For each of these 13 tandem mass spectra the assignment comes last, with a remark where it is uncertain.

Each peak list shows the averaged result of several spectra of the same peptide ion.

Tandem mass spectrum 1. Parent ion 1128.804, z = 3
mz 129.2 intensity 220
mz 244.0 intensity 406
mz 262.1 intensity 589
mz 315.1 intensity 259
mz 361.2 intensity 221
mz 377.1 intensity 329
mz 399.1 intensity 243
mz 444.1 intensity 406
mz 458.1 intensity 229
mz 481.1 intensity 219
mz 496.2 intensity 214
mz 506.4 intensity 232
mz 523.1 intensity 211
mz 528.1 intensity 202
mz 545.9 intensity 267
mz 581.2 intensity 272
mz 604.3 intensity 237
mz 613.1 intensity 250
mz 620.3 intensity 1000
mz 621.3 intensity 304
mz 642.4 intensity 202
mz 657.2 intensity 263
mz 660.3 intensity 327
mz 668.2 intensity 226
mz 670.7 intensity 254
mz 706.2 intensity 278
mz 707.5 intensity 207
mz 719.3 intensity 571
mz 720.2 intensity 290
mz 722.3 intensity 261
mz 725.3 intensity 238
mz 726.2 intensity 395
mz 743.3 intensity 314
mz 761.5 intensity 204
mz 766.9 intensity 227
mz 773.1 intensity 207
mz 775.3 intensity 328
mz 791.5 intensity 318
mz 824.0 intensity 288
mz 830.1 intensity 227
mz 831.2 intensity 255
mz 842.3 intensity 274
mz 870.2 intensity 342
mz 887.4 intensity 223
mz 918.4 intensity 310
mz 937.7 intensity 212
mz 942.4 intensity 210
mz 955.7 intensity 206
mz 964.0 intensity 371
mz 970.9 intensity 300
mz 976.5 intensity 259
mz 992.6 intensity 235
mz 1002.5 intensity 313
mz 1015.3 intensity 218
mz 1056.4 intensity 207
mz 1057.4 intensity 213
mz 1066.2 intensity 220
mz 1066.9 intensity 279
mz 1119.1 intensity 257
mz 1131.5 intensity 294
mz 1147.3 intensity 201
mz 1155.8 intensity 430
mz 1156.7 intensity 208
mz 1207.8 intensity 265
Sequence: SLNESETVDVDPDAM[Oxidation]DNNIDEM[Oxidation]QAVNEDSR [90%]
Modifications: oxidation on M15 and oxidation on M22 | Monoisotopic mass: 3383.3889 Da | Matched intensity: 33%
Marked peaks: y5 (620.3); y2 (262.1); y6 (719.3); y20 2+ (1155.8); b4 (444.1); y3 (377.1); b6 (660.3); b7-H2O (743.3); y8 (918.4); y5 M+1 (621.3); y6 M+1 (720.2); b8-H2O (842.3); b3 (315.1); y17 2+ (992.6); b10-NH3 (1057.4); b10-H2O (1056.4)

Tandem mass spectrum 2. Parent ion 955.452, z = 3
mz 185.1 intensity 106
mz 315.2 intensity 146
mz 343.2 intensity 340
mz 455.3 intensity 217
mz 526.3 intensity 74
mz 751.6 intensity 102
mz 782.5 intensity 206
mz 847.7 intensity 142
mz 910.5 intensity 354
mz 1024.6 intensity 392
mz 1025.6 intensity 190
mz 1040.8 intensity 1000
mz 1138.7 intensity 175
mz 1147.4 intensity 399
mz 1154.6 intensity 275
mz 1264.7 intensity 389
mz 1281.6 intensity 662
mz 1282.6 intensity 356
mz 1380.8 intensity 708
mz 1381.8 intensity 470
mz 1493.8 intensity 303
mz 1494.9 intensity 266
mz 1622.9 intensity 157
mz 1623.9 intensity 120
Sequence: VDQTQNVSGQNAEIVQENNNEAHTPK [90%]
Modifications: none | Monoisotopic mass: 2863.3333 Da | Matched intensity: 88%
Marked peaks: y19 2+ (1040.8); y12 (1380.8); y11 (1281.6); y12 M+1 (1381.8); y21 2+ (1147.4); y9 (1024.6); y11-NH3 (1264.7); y11 M+1 (1282.6); y8 (910.5); b3 (343.2); y13 (1493.8); b11-NH3 (1154.6); y13 M+1 (1494.9); y9 M+1 (1025.6); y14 (1622.9); a3 (315.2); y15 2+ or b16-H2O 2+ (847.7); y14 M+1 (1623.9)

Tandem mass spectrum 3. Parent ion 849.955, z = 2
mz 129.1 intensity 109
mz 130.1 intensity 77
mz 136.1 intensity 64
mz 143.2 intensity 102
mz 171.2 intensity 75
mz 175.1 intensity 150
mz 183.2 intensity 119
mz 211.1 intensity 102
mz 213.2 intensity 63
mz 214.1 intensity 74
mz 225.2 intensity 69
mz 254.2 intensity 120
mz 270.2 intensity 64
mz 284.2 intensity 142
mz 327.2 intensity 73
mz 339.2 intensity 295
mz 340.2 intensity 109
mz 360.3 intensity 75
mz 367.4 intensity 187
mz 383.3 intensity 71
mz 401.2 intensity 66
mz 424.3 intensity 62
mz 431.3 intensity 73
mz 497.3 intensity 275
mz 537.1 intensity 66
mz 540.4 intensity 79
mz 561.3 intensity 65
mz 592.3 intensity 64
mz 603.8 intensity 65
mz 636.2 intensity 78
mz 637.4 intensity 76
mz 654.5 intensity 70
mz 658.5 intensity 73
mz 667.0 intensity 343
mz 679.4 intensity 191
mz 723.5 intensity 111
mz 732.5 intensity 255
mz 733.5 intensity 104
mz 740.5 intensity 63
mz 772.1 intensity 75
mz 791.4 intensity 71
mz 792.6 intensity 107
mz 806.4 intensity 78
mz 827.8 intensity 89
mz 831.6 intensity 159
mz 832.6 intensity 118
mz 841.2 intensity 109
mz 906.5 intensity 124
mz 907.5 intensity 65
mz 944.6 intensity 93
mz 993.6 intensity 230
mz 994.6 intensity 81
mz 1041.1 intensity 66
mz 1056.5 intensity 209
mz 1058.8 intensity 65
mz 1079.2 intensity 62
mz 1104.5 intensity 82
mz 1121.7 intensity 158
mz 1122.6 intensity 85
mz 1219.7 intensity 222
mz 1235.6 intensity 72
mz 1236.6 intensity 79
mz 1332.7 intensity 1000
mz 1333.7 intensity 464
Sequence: RPLPNQSNIFTAQGR [99%]
Modifications: none | Monoisotopic mass: 1697.8962 Da | Matched intensity: 55%
Marked peaks: y12 (1332.7); y12 M+1 (1333.7); y12 2+ (667.0); a3 (339.2); y9 2+ (497.3); y9 (993.6); y6 (679.4); b3 (367.4); y10 (1121.7); y1 (175.1); y8 (906.5); b2 (254.2); y13 2+ (723.5); precursor-H2O 2+ (841.2); a1 (129.1); y7 (792.6); y10 M+1 (1122.6); y10-NH3 (1104.5); y9 M+1 (994.6); y14 2+ (772.1); y3 (360.3); y4 (431.3); y11 (1235.6); b8 (907.5)

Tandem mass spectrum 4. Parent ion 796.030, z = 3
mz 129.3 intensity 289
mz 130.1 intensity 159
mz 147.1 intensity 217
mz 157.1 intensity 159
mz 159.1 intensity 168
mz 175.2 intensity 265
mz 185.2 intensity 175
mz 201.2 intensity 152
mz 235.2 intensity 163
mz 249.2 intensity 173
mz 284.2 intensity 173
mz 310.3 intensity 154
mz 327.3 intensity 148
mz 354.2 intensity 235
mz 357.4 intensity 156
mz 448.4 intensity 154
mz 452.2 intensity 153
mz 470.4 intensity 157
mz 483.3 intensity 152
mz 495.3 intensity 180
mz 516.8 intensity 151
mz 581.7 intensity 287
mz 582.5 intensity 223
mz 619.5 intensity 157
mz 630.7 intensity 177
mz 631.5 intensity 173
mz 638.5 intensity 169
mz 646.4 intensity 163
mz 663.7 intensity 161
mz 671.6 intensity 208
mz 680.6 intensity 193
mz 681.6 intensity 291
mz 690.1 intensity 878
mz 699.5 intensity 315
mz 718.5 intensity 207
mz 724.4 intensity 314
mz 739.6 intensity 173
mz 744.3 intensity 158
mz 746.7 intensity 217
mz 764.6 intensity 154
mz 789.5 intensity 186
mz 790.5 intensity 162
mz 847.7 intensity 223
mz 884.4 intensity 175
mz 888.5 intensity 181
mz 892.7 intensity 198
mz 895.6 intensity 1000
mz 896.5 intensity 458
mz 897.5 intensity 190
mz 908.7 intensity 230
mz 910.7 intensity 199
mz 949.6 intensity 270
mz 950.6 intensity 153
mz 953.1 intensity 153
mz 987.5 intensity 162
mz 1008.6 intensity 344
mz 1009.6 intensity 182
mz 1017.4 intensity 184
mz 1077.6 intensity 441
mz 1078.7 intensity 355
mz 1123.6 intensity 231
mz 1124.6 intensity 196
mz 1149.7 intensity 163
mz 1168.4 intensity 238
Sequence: SEHENTWLEHDLPVSC[Carbamidomethyl]GTFK [99%]
Modifications: carbamidomethylation on C16 | Monoisotopic mass: 2385.0696 Da | Matched intensity: 38%
Marked peaks: y8 or y15 2+ (895.6); b11 2+ (690.1); y9 (1008.6); y6 (699.5); y18 3+ (724.4); y1-H2O (129.3); b3 (354.2); y10 (1123.6); b12 2+ (746.7); y1 (147.1); y10 M+1 (1124.6); y17 2+ (1017.4); y9 M+1 (1009.6); b7 (884.4); imm. W (159.1); b17-H2O 2+ (987.5); y8 2+ (448.4); y4 (452.2); b4 (483.3)

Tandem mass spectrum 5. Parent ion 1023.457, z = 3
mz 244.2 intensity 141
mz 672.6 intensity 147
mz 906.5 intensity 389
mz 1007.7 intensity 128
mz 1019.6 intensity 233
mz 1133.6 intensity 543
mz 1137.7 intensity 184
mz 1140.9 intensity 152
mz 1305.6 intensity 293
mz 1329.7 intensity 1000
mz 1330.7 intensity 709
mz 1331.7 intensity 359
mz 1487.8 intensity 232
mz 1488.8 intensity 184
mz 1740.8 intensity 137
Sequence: STSNHVSSM[Oxidation]DNEFEGTPVNLESIMANNK [60%]
Marked peaks: y12 (1329.7); y12 M+1 (1330.7); y10 (1133.6); y8 (906.5); b12 (1305.6); y9 (1019.6); y14 (1487.8); b21-H2O 2+ (1137.7); y14 M+1 (1488.8); y2-NH3 (244.2)

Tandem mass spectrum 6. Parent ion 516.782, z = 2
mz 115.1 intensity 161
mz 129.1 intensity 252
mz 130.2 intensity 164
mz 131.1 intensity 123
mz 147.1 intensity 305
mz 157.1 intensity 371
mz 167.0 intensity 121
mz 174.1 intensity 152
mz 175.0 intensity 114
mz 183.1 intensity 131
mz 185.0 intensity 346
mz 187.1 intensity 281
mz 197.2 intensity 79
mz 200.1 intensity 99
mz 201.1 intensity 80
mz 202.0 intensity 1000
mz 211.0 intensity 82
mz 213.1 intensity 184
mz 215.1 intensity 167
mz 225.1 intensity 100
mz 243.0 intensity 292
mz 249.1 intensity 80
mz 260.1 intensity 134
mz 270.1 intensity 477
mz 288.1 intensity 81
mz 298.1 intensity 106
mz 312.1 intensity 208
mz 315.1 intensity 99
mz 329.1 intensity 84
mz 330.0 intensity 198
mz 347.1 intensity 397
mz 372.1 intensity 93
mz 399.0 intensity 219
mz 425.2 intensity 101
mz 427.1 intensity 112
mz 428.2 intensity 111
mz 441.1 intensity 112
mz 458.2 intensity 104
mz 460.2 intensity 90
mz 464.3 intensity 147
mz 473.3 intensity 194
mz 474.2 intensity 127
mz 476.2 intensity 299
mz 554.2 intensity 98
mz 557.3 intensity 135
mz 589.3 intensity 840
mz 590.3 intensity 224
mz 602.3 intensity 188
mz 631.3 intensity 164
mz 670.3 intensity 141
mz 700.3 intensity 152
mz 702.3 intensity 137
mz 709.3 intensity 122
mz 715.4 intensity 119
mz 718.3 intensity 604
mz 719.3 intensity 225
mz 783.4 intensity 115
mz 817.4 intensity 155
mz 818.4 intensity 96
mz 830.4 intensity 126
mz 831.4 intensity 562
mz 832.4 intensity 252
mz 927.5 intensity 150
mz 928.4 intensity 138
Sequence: SNLELESIK [99%]
Modifications: none | Monoisotopic mass: 1031.5499 Da | Matched intensity: 52%
Marked peaks: b2 (202.0); y5 (589.3); y6 (718.3); y7 (831.4); y3 (347.1); b2-NH3 (185.0); y1 (147.1); y4 (476.2); y7 M+1 (832.4); y1-H2O (129.1); y6 M+1 (719.3); y5 M+1 (590.3); y8 2+ (473.3); y6-H2O (700.3); a2 (174.1); y8-H2O (927.5); b5 (557.3); y2 (260.1); b4-NH3 (427.1); b3-NH3 (298.1); y4-H2O (458.2); b3 (315.1); y3-H2O (329.1)

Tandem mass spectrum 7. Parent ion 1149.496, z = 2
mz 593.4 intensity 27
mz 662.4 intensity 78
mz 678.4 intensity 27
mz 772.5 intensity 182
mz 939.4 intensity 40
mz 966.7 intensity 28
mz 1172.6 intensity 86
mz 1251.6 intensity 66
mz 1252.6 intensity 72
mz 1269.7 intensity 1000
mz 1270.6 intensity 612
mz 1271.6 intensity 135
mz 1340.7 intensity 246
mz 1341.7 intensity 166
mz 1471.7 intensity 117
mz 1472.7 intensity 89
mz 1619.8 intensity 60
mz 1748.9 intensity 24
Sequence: SAMGGFEFMAPPTSDYYDGVR [90%]
Modifications: none | Monoisotopic mass: 2296.9769 Da | Matched intensity: 89%
Marked peaks: y11 (1269.7); y11 M+1 (1270.6); y12 (1340.7); y6 (772.5); y12 M+1 (1341.7); y13 (1471.7); y13 M+1 (1472.7); y10 (1172.6); b7-H2O (662.4); y11-NH3 (1252.6); y11-H2O (1251.6)

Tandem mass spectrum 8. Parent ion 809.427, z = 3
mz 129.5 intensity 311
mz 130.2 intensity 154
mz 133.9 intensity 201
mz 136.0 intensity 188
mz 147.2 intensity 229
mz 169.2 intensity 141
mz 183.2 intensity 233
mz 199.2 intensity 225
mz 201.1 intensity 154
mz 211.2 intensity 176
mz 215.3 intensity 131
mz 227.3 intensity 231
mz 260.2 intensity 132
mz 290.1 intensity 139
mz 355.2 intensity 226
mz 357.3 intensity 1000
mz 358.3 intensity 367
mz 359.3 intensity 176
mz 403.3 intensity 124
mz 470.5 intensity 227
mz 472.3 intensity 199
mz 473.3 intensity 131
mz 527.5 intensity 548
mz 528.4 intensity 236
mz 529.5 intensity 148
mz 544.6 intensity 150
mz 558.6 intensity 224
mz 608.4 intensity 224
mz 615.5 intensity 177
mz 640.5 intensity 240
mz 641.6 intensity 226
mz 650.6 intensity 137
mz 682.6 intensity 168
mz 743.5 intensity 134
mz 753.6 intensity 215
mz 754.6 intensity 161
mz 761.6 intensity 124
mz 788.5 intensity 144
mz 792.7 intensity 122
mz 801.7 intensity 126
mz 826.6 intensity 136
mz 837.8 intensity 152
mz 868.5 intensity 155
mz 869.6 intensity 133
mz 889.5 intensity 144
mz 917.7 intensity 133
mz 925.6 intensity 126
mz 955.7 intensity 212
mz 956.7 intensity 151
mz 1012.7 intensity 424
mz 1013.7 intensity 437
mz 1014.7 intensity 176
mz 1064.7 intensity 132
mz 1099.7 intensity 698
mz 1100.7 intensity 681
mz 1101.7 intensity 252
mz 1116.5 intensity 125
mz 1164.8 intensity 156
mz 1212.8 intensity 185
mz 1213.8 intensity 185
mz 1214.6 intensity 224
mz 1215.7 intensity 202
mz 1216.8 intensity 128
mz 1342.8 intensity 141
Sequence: VPEKPTC[Carbamidomethyl]LC[Carbamidomethyl]ELSGSDLIGLPLK [99%]
Modifications: carbamidomethylation on C7 and carbamidomethylation on C9 | Monoisotopic mass: 2425.2597 Da | Matched intensity: 39%
Marked peaks: y3 (357.3); y11 (1099.7); y5 (527.5); y10 (1012.7); y6 (640.5); y5 M+1 (528.4); y1 (147.2); y4 (470.5); b10 (1214.6); y7 (753.6); y9 (955.7); b10 M+1 (1215.7); y12 (1212.8); y8 (868.5); y1-NH3 (130.2); y9 M+1 (956.7); a2 (169.2); y2 (260.2); b8 (925.6)

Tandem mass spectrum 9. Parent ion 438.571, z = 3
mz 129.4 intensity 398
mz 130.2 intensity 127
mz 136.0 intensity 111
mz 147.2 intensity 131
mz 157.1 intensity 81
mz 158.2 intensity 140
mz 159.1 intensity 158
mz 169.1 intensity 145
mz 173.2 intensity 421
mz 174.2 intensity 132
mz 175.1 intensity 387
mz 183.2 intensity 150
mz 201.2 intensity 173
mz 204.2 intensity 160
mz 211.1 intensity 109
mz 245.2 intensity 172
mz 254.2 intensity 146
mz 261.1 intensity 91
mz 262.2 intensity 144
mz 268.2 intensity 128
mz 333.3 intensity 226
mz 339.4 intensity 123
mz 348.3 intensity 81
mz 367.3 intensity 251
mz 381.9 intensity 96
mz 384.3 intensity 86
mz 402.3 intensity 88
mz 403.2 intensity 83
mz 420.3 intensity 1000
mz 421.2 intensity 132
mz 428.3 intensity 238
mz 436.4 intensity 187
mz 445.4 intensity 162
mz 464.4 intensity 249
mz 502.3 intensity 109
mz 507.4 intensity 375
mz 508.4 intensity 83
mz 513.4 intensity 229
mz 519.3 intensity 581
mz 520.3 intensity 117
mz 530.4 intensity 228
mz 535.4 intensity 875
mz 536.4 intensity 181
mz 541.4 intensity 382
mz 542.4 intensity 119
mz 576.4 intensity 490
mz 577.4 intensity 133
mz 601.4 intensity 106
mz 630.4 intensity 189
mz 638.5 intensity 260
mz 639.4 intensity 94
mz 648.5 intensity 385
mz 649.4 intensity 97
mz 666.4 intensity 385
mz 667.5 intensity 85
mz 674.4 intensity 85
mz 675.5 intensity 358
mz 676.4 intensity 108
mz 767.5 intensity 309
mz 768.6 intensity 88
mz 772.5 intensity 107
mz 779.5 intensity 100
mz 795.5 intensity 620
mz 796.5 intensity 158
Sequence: RPPLAMEVSASR [99%]
Modifications: none | Monoisotopic mass: 1312.6922 Da | Matched intensity: 49%
Marked peaks: y4 (420.3); b5 (535.4); b7 (795.5); y5 (519.3); y1 (175.1); y6 (648.5); b6 (666.4); b4 (464.4); y3 or b3-H2O (333.3); a4 (436.4); b5 M+1 (536.4); y2-NH3 (245.2); b7 M+1 (796.5); b2 (254.2); y2 (262.2); y1-NH3 (158.2); y4 M+1 (421.2); b5 2+ (268.2); y5 M+1 (520.3); y5-NH3 (502.3); y7 (779.5); y6 M+1 (649.4); y4-H2O (402.3); b6 M+1 (667.5); y1-H2O (157.1)

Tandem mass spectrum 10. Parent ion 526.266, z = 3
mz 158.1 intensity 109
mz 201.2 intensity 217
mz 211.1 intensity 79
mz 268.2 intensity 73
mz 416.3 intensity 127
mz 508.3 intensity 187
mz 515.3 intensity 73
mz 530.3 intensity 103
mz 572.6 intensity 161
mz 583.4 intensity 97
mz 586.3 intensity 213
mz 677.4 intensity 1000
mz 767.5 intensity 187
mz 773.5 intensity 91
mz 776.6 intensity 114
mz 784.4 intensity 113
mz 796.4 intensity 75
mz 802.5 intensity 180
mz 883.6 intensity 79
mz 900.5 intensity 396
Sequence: SQAERDNVLNQFR [90%]
Modifications: none | Monoisotopic mass: 1575.7754 Da | Matched intensity: 60%
Marked peaks: y5 (677.4); b8 (900.5); y9-H2O 2+ or b5 (572.6); b4 (416.3); y6 (776.6); b7-NH3 (784.4); y1-NH3 (158.1); a7 (773.5); b8-NH3 (883.6)

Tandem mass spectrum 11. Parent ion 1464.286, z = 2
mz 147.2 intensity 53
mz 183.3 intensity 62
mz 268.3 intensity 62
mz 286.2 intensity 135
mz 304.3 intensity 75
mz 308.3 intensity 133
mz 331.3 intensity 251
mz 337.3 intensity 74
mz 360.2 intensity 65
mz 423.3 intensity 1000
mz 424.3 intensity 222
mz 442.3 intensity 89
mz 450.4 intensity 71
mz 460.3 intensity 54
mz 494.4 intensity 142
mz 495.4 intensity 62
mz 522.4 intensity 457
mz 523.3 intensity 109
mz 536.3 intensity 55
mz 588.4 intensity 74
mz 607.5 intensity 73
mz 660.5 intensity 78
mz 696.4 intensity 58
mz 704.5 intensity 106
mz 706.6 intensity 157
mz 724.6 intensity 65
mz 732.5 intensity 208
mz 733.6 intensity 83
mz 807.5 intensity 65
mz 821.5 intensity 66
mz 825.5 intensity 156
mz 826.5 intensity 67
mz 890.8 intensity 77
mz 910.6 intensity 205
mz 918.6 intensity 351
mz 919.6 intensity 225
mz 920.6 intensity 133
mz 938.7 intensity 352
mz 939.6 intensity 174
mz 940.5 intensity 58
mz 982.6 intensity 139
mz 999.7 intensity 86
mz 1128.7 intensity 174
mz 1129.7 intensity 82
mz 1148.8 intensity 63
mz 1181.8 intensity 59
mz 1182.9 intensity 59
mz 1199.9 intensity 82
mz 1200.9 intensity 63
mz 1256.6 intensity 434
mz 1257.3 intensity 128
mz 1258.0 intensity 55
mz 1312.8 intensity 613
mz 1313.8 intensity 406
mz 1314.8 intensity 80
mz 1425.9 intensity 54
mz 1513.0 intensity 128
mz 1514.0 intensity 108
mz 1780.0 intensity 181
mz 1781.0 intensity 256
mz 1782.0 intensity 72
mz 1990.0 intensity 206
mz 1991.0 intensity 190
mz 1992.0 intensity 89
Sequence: SSELPPLDVPLPGISIPSPLPDFVEPSK [99%]
Modifications: none | Monoisotopic mass: 2926.5579 Da | Matched intensity: 50%
Marked peaks: y12 (1312.8); y24 2+ (1256.6); y12 M+1 (1313.8); b9 (938.7); y8 (918.6); y3 (331.3); y8 M+1 (919.6); y19 (1990.0); a9 (910.6); y19 M+1 (1991.0); y17 (1780.0); b9 M+1 (939.6); y10 (1128.7); y6 or b7-H2O (706.6); b3-H2O (286.2); y14 (1513.0); y14 M+1 (1514.0); y4-H2O (442.3); y10 M+1 (1129.7); y17 2+ (890.8); b3 (304.3); b7 (724.6); b11 (1148.8); a7 (696.4); y4 (460.3); y13 (1425.9)

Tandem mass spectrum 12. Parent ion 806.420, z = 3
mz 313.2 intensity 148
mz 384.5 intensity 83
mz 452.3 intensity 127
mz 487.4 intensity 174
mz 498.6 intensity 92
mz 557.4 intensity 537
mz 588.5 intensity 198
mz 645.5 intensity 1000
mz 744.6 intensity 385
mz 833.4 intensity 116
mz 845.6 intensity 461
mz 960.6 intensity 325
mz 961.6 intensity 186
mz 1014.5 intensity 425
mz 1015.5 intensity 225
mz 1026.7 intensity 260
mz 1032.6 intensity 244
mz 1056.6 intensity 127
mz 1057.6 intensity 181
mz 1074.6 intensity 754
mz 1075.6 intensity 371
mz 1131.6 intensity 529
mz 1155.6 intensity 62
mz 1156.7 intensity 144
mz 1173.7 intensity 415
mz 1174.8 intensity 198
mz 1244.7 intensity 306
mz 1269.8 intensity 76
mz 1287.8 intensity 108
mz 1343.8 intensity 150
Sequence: RQGVDM[Oxidation]EVTVLVNDTVGTLAAGR [99%]
Modifications: oxidation on M6 | Monoisotopic mass: 2416.2380 Da | Matched intensity: 80%
Marked peaks: y7 (645.5); y11 (1074.6); b10 (1131.6); y9 (845.6); b9-H2O (1014.5); y12 (1173.7); y8 (744.6); y11 M+1 (1075.6); y10 (960.6); b11 (1244.7); b9 (1032.6); y6 (588.5); y12 M+1 (1174.8); y10 M+1 (961.6); y11-NH3 (1057.6); y5 (487.4); b12 (1343.8); y12-NH3 (1156.7); y11-H2O (1056.6); y13-NH3 (1269.8); y12-H2O (1155.6)

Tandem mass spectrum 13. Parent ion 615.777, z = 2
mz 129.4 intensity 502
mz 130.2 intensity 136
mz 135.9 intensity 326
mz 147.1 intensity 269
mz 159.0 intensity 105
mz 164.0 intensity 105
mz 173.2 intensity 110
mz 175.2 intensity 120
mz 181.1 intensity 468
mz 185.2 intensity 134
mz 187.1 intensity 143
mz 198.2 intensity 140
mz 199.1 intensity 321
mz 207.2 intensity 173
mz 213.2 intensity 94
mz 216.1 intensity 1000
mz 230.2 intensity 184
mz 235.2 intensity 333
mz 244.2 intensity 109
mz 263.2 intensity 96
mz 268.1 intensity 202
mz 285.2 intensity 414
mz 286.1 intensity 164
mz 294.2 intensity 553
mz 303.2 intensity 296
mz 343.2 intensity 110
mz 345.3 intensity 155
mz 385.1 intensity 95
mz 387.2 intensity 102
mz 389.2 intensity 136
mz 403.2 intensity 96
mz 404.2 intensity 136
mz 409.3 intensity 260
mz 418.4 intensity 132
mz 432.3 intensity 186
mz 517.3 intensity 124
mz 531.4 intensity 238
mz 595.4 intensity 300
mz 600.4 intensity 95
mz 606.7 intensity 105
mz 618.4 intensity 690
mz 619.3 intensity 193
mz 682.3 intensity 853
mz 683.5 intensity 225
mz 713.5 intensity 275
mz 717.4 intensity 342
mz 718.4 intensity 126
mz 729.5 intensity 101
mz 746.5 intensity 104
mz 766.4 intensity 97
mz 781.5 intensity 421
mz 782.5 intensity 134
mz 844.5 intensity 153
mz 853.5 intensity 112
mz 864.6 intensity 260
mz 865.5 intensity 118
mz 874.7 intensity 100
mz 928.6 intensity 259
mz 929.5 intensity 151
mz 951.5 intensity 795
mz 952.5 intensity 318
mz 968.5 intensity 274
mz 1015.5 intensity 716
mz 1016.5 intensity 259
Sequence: SQSFVSWDM[Oxidation]K [99%]
Modifications: oxidation on M9 | Monoisotopic mass: 1229.5387 Da | Matched intensity: 45%
Marked peaks: b2 (216.1); y5 (682.3); y8 (1015.5); y2 (294.2); y6 (781.5); b3-H2O (285.2); b2-NH3 (199.1); y4 (595.4); b3 (303.2); y1 (147.1); y3 (409.3); y8 M+1 (1016.5); y7 (928.6); b5-H2O (531.4); y5 M+1 (683.5); b4-H2O (432.3); y7 M+1 (929.5); b2-H2O (198.2); y6 M+1 (782.5); imm. W (159.0); precursor-H2O 2+ (606.7)

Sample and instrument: The sample was sourced from Zea mays. Fragmented using HCD. Fragment masses are of low resolution, good to about 0.5 m/z.